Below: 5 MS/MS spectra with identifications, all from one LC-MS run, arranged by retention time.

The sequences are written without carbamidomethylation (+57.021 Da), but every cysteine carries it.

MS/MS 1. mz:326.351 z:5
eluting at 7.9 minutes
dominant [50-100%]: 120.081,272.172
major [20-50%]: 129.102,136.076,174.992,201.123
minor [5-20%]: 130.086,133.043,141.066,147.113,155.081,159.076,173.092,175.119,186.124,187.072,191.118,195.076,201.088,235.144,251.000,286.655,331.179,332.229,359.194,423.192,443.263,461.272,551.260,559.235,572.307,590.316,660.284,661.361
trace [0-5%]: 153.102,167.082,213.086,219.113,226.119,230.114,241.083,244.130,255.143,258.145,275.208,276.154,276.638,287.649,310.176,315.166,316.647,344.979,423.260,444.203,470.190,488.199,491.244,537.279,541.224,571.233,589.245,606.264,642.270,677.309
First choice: ADDKETCFAEEGKK, 0.99
Protein's organism: Homo sapiens
Annotation:
m/z 120.081: immonium F
m/z 129.102: y1-H2O
m/z 130.086: y1-NH3
m/z 133.043: immonium C(cam)
m/z 147.113: y1
m/z 159.076: a2
m/z 187.072: b2
m/z 275.208: y2
m/z 286.655: y5-H2O++
m/z 315.166: EGK internal
m/z 331.179: y6++
m/z 332.229: y3
m/z 359.194: KET internal
m/z 443.263: y4-H2O
m/z 461.272: y4
m/z 488.199: DDKE internal
m/z 541.224: b5-H2O
m/z 559.235: b5
m/z 572.307: y5-H2O
m/z 590.316: y5
m/z 642.270: b6-H2O
m/z 660.284: b6

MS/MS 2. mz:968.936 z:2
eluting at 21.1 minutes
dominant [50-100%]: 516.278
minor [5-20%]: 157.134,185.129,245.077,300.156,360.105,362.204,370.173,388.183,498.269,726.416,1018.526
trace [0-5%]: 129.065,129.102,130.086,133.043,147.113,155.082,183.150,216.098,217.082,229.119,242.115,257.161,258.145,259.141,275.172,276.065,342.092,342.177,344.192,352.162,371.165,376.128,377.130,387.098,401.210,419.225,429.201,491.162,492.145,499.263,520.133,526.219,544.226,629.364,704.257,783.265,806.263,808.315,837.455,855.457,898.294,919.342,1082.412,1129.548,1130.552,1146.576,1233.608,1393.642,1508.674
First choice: AIDEDCSQYEPIPGSQK, 0.99
Protein's organism: Homo sapiens
Annotation:
m/z 129.102: y1-H2O
m/z 130.086: y1-NH3
m/z 133.043: immonium C(cam)
m/z 147.113: y1
m/z 155.082: PG internal
m/z 157.134: a2
m/z 185.129: b2
m/z 216.098: SQ internal
m/z 217.082: DE-CO internal
m/z 229.119: ID internal
m/z 242.115: PGS internal
m/z 245.077: DE internal
m/z 257.161: y2-H2O
m/z 258.145: y2-NH3
m/z 275.172: y2
m/z 276.065: DC internal
m/z 300.156: b3
m/z 342.092: DED-H2O internal
m/z 344.192: y3-H2O
m/z 360.105: DED internal
m/z 362.204: y3
m/z 370.173: PGSQ internal
m/z 376.128: CSQ internal
m/z 419.225: y4
m/z 429.201: b4
m/z 498.269: y5-H2O
m/z 516.278: y5
m/z 520.133: DEDC internal
m/z 526.219: b5-H2O
m/z 544.226: b5
m/z 629.364: y6
m/z 704.257: b6
m/z 726.416: y7
m/z 837.455: y8-H2O
m/z 855.457: y8
m/z 919.342: b8
m/z 1018.526: y9
m/z 1082.412: b9
m/z 1129.548: y10-NH3
m/z 1130.552: y10-NH3 M+1
m/z 1146.576: y10
m/z 1233.608: y11
m/z 1393.642: y12
m/z 1508.674: y13

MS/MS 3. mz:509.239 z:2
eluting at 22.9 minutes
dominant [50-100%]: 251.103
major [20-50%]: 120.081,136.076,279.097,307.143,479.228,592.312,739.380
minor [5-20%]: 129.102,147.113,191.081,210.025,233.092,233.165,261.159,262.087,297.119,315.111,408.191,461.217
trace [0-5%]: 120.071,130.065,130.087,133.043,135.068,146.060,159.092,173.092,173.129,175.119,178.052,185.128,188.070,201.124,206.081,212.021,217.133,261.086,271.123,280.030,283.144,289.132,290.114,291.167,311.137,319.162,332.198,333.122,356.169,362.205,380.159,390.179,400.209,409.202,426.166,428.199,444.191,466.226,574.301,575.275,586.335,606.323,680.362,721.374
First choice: DYFIATCK, 0.99
Protein's organism: Homo sapiens
Annotation:
m/z 120.081: immonium F
m/z 129.102: y1-H2O
m/z 130.087: y1-NH3
m/z 133.043: immonium C(cam)
m/z 136.076: immonium Y
m/z 147.113: y1
m/z 173.092: AT internal
m/z 185.128: IA internal
m/z 233.165: FI-CO internal
m/z 251.103: a2
m/z 261.086: b2-H2O
m/z 261.159: FI internal
m/z 262.087: TC internal
m/z 279.097: b2
m/z 283.144: YF-CO internal
m/z 289.132: y2-H2O
m/z 290.114: y2-NH3
m/z 307.143: y2
m/z 311.137: YF internal
m/z 315.111: ATC-H2O internal
m/z 332.198: FIA internal
m/z 333.122: ATC internal
m/z 390.179: y3-H2O
m/z 408.191: y3
m/z 426.166: b3
m/z 461.217: y4-H2O
m/z 479.228: y4
m/z 574.301: y5-H2O
m/z 592.312: y5
m/z 721.374: y6-H2O
m/z 739.380: y6

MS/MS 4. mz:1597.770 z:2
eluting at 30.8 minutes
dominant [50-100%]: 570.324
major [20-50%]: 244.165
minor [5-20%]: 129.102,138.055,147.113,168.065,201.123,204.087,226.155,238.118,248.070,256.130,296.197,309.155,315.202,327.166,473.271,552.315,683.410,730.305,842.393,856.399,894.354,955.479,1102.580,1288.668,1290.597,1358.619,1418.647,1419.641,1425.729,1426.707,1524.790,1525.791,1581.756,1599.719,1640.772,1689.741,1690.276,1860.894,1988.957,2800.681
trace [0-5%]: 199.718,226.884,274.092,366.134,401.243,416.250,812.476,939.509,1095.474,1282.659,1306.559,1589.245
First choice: VTISCTGSSSNIGAGYDVHWYQQLPGTAPK, 0.90
Protein's organism: Homo sapiens
Annotation:
m/z 129.102: y1-H2O
m/z 147.113: y1
m/z 201.123: b2
m/z 226.155: y2-H2O
m/z 238.118: PGT-H2O internal
m/z 244.165: y2
m/z 248.070: SC internal
m/z 256.130: PGT internal
m/z 296.197: b3-H2O
m/z 315.202: y3
m/z 327.166: PGTA internal
m/z 401.243: b4
m/z 416.250: y4
m/z 473.271: y5
m/z 552.315: y6-H2O
m/z 570.324: y6
m/z 683.410: y7
m/z 1102.580: y10
m/z 1288.668: y11
m/z 1425.729: y12
m/z 1524.790: y13
m/z 1525.791: y13 M+1
m/z 1589.245: precursor-NH3++

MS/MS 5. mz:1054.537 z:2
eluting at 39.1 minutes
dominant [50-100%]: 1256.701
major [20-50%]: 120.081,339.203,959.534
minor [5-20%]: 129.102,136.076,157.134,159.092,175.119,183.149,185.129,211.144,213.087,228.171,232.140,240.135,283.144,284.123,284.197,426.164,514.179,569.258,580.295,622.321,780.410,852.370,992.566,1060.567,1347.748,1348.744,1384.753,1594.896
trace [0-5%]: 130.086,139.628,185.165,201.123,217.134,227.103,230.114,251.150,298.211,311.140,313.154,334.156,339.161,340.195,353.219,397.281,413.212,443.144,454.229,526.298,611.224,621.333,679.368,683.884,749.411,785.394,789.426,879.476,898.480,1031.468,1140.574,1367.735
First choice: DDPDAPLQPVTPLQLFEGR, 0.99
Annotation:
m/z 120.081: immonium F
m/z 175.119: y1
m/z 183.149: PL-CO internal
m/z 201.123: VT internal
m/z 211.144: PL internal
m/z 213.087: DP internal
m/z 232.140: y2
m/z 284.123: PDA internal
m/z 339.203: PLQ internal
m/z 443.144: b4
m/z 514.179: b5
m/z 611.224: b6
m/z 621.333: y5
m/z 622.321: PDAPLQ internal
m/z 683.884: y12-H2O++
m/z 749.411: y13++
m/z 789.426: y14-NH3++
m/z 852.370: b8
m/z 959.534: y8
m/z 1031.468: b10-NH3
m/z 1060.567: y9
m/z 1256.701: y11
m/z 1367.735: y12-NH3
m/z 1384.753: y12
m/z 1594.896: y14

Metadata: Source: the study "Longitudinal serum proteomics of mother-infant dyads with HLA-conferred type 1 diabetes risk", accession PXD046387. The analysed material came from Homo sapiens. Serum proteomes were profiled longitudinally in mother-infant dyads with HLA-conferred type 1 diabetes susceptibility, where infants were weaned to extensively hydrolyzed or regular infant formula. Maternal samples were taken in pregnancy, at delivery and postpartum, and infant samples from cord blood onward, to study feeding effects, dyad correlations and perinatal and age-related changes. Sample conditions: material: cord blood serum; clinical group: HLA-conferred type 1 diabetes risk; time: birth. Digestion was done with trypsin. Measured on Q Exactive HF (HCD).